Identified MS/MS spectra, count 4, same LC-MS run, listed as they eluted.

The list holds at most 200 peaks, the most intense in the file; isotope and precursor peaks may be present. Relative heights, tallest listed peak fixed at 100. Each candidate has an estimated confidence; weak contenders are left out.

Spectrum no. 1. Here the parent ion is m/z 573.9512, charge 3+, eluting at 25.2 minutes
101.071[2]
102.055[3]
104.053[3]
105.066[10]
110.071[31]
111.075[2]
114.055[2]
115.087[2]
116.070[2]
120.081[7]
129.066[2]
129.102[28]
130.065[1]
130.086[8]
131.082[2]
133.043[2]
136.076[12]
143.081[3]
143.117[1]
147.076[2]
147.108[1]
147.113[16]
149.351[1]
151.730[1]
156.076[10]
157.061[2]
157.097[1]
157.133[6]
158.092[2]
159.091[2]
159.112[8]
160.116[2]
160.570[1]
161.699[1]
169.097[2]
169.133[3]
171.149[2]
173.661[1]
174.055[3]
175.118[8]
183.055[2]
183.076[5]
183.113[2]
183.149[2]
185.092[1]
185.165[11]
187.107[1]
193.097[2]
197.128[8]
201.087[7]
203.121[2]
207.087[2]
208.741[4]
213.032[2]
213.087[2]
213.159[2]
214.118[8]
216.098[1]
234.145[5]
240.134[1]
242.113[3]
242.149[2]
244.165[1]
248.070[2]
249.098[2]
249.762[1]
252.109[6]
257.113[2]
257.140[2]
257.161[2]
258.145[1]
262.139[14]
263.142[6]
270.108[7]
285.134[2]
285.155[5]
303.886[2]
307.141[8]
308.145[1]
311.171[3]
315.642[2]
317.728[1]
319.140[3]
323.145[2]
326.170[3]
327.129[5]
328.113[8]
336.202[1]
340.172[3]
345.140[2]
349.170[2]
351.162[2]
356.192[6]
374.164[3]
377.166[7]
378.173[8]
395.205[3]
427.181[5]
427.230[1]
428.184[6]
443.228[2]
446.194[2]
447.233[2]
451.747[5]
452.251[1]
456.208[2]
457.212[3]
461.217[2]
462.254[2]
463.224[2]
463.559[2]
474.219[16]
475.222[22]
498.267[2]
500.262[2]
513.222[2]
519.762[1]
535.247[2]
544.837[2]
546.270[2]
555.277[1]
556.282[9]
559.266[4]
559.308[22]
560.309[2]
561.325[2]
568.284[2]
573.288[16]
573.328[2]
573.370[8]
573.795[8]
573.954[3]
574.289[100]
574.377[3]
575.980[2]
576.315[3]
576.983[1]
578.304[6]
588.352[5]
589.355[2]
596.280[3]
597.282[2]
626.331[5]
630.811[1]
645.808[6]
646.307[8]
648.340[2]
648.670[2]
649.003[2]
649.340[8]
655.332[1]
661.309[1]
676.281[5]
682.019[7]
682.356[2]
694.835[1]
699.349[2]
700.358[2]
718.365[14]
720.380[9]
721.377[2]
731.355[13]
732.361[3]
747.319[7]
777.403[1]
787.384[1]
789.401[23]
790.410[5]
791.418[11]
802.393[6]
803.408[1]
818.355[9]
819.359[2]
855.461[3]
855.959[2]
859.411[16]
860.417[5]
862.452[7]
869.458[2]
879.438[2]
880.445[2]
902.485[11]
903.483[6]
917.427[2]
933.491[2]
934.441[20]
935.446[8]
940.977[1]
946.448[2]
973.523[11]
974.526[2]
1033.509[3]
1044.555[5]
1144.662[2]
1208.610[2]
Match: HNAW(+3.99)YAALATRPGC(+57.02)K
Probability: 0.90
Not ruled out: none in contention
Modified residues: oxidation to kynurenine on W4 and carbamidomethylation on C14
Annotated peaks:
ion	m/z
immonium H	110.071
immonium H M+1	111.075
y1-H2O	129.102
y1-NH3	130.086
immonium C(cam)	133.043
immonium Y	136.076
y1	147.113
immonium W	159.091
b2	252.109
b4^2+	257.113
y2	307.141
y2 M+1	308.145
b3	323.145
b6^2+	374.164
y7^2+	395.205
y8-NH3^2+	443.228
y8^2+	451.747
y8^2+ M+1	452.251
y4	461.217
b4	513.222
precursor^3+	573.954
b5	676.281
y12^2+	699.349
y6-H2O	700.358
y6	718.365
b6	747.319
y7	789.401
y7 M+1	790.410
b7	818.355
b7 M+1	819.359
precursor^2+	860.417
y8	902.485
y8 M+1	903.483
y9	973.523
y9 M+1	974.526
y10	1044.555

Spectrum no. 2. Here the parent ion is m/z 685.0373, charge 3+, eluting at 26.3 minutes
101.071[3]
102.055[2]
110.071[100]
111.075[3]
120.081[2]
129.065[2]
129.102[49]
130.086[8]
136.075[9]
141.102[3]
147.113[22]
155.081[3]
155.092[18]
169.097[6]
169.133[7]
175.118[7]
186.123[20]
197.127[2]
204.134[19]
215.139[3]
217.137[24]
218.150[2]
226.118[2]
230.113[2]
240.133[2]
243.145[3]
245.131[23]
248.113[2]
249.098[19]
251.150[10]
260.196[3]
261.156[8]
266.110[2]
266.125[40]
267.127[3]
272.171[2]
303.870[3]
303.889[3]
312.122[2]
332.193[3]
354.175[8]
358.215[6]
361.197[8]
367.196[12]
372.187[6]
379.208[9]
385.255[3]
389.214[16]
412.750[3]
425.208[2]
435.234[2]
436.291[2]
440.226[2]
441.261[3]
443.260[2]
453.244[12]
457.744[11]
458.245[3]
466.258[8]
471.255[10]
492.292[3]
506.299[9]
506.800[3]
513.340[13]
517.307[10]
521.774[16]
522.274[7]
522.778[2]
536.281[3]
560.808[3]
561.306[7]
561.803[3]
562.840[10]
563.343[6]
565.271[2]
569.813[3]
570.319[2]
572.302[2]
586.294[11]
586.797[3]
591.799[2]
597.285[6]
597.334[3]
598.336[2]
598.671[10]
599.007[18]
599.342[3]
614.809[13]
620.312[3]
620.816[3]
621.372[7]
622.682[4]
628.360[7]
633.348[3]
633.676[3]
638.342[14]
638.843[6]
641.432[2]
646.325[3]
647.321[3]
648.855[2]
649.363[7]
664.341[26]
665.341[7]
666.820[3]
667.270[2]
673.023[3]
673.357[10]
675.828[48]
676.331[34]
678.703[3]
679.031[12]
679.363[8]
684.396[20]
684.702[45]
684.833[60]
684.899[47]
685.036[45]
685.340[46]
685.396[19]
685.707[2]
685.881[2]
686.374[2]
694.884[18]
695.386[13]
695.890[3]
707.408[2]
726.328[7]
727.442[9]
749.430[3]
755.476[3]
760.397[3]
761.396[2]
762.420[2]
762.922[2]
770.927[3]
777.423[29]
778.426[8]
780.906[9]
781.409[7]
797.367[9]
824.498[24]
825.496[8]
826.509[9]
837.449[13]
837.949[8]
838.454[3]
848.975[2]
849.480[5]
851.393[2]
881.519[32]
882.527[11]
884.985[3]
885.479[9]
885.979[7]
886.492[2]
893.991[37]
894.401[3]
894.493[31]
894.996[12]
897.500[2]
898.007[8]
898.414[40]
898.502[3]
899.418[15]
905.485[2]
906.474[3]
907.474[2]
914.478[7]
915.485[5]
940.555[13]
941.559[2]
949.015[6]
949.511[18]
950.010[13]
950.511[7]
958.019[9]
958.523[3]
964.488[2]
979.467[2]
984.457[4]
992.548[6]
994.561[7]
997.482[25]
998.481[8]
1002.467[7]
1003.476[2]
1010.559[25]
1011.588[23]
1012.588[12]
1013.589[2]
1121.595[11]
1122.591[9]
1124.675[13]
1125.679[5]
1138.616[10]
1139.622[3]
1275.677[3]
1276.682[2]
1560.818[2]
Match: HQLLGDLHQEGPPLKGAGGK at M+1
Probability: 0.99
Not ruled out: none in contention
Modified residues: none
Annotated peaks:
ion	m/z
immonium Q	101.071
immonium E	102.055
immonium H	110.071
immonium H M+1	111.075
GA internal	129.065
y1-H2O	129.102
y1-NH3	130.086
y1	147.113
GP internal	155.081
y2-H2O	186.123
y2	204.134
y3-H2O	243.145
b2-H2O	248.113
b2-NH3	249.098
LH internal	251.150
y3	261.156
b2	266.125
b2 M+1	267.127
y4	332.193
b3-H2O	361.197
y5-NH3	372.187
b3	379.208
y5	389.214
y9^2+	412.750
PPLK internal	436.291
y10^2+	441.261
b8^2+	457.744
b8^2+ M+1	458.245
b4	492.292
y6	517.307
b9^2+	521.774
b9^2+ M+1	522.274
b9^2+ M+2	522.778
y12-H2O^2+	560.808
y12-H2O^2+ M+1	561.306
y12-H2O^2+ M+2	561.803
y12^2+	569.813
y12^2+ M+1	570.319
b10^2+	586.294
b10^2+ M+1	586.797
b11^2+	614.809
y13^2+	638.342
y13^2+ M+1	638.843
b6-H2O	646.325
b6	664.341
b6 M+1	665.341
precursor-H2O^3+	678.703
precursor-NH3^3+	679.031
precursor-NH3^3+ M+1	679.363
precursor^3+	684.702
precursor^3+ M+1	685.036
y14^2+	694.884
y14^2+ M+1	695.386
y14^2+ M+2	695.890
y8	727.442
a7	749.430
b7-NH3	760.397
b7-NH3 M+1	761.396
b7	777.423
b7 M+1	778.426
y16^2+	780.906
y16^2+ M+1	781.409
y9	824.498
y9 M+1	825.496
y17^2+	837.449
y17^2+ M+1	837.949
y17^2+ M+2	838.454
y10	881.519
y10 M+1	882.527
y18-H2O^2+	884.985
y18-NH3^2+	885.479
y18-NH3^2+ M+1	885.979
a8	886.492
y18^2+	893.991
y18^2+ M+1	894.493
y18^2+ M+2	894.996
b8	914.478
b8 M+1	915.485
y19-H2O^2+	949.015
y19-NH3^2+	949.511
y19-NH3^2+ M+1	950.010
y19-NH3^2+ M+2	950.511
y19^2+	958.019
y19^2+ M+1	958.523
y11-H2O	992.548
y11	1010.559
y12-NH3	1121.595
y12-NH3 M+1	1122.591
y12	1138.616
y12 M+1	1139.622
y13	1275.677
y13 M+1	1276.682
y16	1560.818

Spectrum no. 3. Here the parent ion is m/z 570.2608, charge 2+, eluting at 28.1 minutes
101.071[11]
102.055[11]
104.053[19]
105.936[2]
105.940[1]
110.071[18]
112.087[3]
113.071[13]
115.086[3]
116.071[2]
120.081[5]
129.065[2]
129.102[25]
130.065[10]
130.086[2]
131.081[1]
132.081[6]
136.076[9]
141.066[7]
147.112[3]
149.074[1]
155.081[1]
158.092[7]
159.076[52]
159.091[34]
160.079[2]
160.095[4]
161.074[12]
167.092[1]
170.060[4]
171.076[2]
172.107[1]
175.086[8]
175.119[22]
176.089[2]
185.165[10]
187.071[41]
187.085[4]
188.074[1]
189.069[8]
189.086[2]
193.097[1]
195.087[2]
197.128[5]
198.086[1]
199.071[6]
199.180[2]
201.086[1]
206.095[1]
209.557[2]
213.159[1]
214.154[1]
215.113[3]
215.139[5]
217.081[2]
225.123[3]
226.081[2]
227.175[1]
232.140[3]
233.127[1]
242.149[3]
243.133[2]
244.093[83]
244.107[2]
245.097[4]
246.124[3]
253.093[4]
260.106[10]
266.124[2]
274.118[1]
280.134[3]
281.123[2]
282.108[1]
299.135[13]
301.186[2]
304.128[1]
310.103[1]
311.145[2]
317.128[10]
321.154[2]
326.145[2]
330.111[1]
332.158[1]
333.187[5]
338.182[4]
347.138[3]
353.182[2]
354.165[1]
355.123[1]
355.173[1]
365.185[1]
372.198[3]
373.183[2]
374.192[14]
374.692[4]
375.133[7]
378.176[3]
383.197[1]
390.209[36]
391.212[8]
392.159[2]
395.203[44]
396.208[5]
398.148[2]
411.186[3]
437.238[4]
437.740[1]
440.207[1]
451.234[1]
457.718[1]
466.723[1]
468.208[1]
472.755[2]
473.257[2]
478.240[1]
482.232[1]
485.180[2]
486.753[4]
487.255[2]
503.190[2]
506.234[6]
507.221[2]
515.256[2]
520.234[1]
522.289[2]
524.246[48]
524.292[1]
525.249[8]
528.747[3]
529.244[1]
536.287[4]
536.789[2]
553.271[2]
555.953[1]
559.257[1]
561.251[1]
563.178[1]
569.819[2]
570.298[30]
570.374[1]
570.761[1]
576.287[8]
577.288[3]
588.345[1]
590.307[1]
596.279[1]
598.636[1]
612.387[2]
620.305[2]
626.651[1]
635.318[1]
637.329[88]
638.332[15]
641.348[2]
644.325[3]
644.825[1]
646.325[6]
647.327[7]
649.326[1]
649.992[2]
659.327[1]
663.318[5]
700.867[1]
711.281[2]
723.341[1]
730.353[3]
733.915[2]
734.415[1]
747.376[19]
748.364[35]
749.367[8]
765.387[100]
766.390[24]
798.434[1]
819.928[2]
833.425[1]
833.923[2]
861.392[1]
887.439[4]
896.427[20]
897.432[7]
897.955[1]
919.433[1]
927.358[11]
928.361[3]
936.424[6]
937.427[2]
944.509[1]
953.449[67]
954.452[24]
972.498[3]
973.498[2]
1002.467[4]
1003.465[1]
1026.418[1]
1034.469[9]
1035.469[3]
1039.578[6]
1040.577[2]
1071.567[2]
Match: DAGMQLQ(+0.98)GYR
Probability: 0.99
Not ruled out: none in contention
Modified residues: deamidation on Q7
Annotated peaks:
ion	m/z
immonium Q	101.071
immonium M	104.053
immonium R-NH3	112.087
AG internal	129.065
immonium Y	136.076
y1-NH3	158.092
a2	159.076
a2 M+1	160.079
GM-CO internal	161.074
y1	175.119
b2	187.071
b2 M+1	188.074
GM internal	189.069
QL-CO internal	214.154
LQ(+0.98)-CO internal	215.139
b3-H2O	226.081
QL internal	242.149
LQ(+0.98) internal	243.133
b3	244.093
b3 M+1	245.097
MQ internal	260.106
GMQ internal	317.128
y2-NH3	321.154
y2	338.182
a4	347.138
b4	375.133
y3-NH3	378.176
y6^2+	383.197
y3	395.203
y3 M+1	396.208
y7-NH3^2+	440.207
b5-H2O	485.180
b5	503.190
y4-H2O	506.234
y4-NH3	507.221
y4	524.246
y4 M+1	525.249
precursor-H2O^2+	561.251
y5-NH3	620.305
y5	637.329
y5 M+1	638.332
y6-NH3	748.364
y6-NH3 M+1	749.367
y6	765.387
y6 M+1	766.390
y7	896.427
y7 M+1	897.432
y8-NH3	936.424
y8-NH3 M+1	937.427
y8	953.449
y8 M+1	954.452

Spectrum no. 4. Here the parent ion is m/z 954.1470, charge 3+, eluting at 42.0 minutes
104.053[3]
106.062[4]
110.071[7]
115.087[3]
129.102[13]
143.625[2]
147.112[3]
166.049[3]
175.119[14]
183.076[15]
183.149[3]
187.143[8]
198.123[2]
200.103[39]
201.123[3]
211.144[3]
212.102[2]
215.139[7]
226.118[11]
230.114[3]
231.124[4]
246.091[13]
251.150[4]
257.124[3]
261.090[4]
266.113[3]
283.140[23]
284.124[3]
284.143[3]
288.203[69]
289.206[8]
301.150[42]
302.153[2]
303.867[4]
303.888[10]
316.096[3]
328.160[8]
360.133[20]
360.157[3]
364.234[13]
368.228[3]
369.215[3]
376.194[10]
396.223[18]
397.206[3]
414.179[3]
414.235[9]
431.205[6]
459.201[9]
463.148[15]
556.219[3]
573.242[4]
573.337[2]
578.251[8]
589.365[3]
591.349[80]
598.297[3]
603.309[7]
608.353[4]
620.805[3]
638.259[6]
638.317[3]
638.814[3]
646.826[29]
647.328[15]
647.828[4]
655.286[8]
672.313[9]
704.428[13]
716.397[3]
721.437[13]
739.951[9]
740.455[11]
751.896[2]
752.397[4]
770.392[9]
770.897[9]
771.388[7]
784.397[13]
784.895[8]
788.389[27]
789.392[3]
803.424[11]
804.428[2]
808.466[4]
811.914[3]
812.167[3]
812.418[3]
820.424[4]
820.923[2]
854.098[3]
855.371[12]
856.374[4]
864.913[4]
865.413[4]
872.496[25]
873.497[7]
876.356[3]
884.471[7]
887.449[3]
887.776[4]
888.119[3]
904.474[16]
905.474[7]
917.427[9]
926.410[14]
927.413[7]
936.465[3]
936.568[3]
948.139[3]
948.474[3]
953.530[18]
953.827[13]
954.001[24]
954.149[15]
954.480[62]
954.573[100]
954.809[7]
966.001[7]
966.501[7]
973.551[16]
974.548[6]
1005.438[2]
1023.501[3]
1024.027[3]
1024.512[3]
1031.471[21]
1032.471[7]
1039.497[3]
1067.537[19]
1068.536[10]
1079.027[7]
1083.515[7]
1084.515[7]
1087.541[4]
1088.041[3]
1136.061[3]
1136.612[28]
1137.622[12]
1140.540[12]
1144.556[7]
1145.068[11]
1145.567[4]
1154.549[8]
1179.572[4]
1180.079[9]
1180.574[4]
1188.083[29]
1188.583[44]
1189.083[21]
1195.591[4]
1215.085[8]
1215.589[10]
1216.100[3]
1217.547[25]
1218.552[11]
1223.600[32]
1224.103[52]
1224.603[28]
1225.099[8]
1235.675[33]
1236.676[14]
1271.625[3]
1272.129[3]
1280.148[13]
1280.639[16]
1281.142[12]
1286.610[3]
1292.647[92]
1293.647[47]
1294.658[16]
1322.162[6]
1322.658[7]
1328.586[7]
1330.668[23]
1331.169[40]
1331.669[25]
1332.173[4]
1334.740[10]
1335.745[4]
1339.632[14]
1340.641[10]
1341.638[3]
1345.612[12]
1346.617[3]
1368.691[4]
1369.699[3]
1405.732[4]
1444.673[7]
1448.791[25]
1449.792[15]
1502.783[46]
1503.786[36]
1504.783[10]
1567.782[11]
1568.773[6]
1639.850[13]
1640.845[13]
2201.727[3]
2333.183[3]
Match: AQTLASNQDYKHPLPQYTSLAEDLR at M+1
Probability: 0.99
Not ruled out: none in contention
Modified residues: none
Annotated peaks:
ion	m/z
immonium H	110.071
y1	175.119
b2-NH3	183.076
PL-CO internal	183.149
TL-CO internal	187.143
PQ-CO internal	198.123
b2	200.103
SL internal	201.123
PL internal	211.144
QT-H2O internal	212.102
TL internal	215.139
PQ internal	226.118
QT internal	230.114
b3-H2O	283.140
b3-NH3	284.124
b3-H2O M+1	284.143
y2	288.203
y2 M+1	289.206
b3	301.150
b3 M+1	302.153
b4-H2O	396.223
b4-NH3	397.206
b4	414.235
y10^2+	598.297
y5	603.309
y11-NH3^2+	638.317
y11-NH3^2+ M+1	638.814
y11^2+	646.826
y11^2+ M+1	647.328
y11^2+ M+2	647.828
y6	716.397
y13^2+	751.896
y13^2+ M+1	752.397
b14^2+	784.397
b14^2+ M+1	784.895
y7	803.424
y7 M+1	804.428
y14-NH3^2+	811.914
y14-NH3^2+ M+1	812.418
y14^2+	820.424
y14^2+ M+1	820.923
y15^2+	884.471
y8-NH3	887.449
y8	904.474
y8 M+1	905.474
precursor-NH3^3+	948.139
precursor-NH3^3+ M+1	948.474
y16^2+	966.001
y16^2+ M+1	966.501
y9	1067.537
y9 M+1	1068.536
y18-NH3^2+	1079.027
y18^2+	1087.541
y18^2+ M+1	1088.041
y19-NH3^2+	1136.061
y20-NH3^2+	1179.572
y20-NH3^2+ M+1	1180.079
y20-NH3^2+ M+2	1180.574
y20^2+	1188.083
y20^2+ M+1	1188.583
y20^2+ M+2	1189.083
y10	1195.591
y21-NH3^2+	1215.085
y21-NH3^2+ M+1	1215.589
y21-NH3^2+ M+2	1216.100
y21^2+	1223.600
y21^2+ M+1	1224.103
y21^2+ M+2	1224.603
y21^2+ M+3	1225.099
y22-NH3^2+	1271.625
y22-NH3^2+ M+1	1272.129
y22^2+	1280.148
y22^2+ M+1	1280.639
y22^2+ M+2	1281.142
b23^2+	1286.610
y11	1292.647
y11 M+1	1293.647
y11 M+2	1294.658
y23-NH3^2+	1322.162
y23-NH3^2+ M+1	1322.658
y23^2+	1330.668
y23^2+ M+1	1331.169
y23^2+ M+2	1331.669
y23^2+ M+3	1332.173
b12-H2O	1339.632
b12-H2O M+1	1340.641
b12-H2O M+2	1341.638
y12	1405.732
y13	1502.783
y13 M+1	1503.786
y13 M+2	1504.783
b14	1567.782
b14 M+1	1568.773
y14	1639.850
y14 M+1	1640.845

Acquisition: The sample was taken from Homo sapiens. Tissue homogenized, TCA precipitated, reduced/alkylated, Lys-C/trypsin in-solution digest, C18 SepPak desalting, high-pH reversed-phase prefractionation into 12 fractions; nano-LC C18 1 h gradient, Q Exactive HF, positive ESI, data-dependent Top12 HCD. Sample conditions: material: right atrium biopsy; clinical group: mitral valve regurgitation; fraction: 6. For digestion, trypsin was used. Fragmented by HCD.